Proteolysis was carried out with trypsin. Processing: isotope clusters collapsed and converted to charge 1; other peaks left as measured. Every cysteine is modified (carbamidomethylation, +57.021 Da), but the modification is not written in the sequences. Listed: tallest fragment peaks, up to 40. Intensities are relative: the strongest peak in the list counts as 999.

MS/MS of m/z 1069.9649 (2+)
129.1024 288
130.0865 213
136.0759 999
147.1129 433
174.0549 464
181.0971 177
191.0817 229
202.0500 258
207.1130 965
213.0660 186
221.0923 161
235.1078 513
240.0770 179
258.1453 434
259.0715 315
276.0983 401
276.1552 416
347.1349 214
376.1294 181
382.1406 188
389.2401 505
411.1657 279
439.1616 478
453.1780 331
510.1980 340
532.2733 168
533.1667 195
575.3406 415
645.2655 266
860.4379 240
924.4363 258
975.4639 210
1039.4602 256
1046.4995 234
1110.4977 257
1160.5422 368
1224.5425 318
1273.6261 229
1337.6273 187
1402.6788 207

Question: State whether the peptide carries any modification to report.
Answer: Yep: dioxidation on W3 and oxidation on M12.

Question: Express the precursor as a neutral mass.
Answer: Using (m/z − 1.00728) × 2, the mass is 2137.915 Da.

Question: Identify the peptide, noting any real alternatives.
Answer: AYW(diox)GYELNADSM(ox)DSVIEK
Probability correct: 90%
Close rivals: none in contention

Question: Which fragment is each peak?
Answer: 136.0759 -> imm. Y; 207.1130 -> a2; 235.1078 -> b2; 389.2401 -> y3; 439.1616 -> YW(diox)G internal; 258.1453 -> y2-H2O; 147.1129 -> y1; 276.1552 -> y2; 575.3406 -> y5; 276.0983 -> W(diox)G internal; 1160.5422 -> y11-CH4SO; 510.1980 -> b4; 453.1780 -> b3; 1224.5425 -> y11; 129.1024 -> y1-H2O; 924.4363 -> y8; 1110.4977 -> y10; 1039.4602 -> y9; 860.4379 -> y8-CH4SO; 1046.4995 -> y10-CH4SO; 1273.6261 -> y12-CH4SO; 130.0865 -> y1-NH3; 975.4639 -> y9-CH4SO; 1402.6788 -> y13-CH4SO; 382.1406 -> YW(diox) internal; 1337.6273 -> y12; 221.0923 -> GY internal

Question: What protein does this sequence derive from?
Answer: Clustered mitochondria protein homolog (LOC118269190, A0A9R0D4P0, Spodoptera frugiperda), residues 1240 to 1257; it is shared, with other genes numbering 2.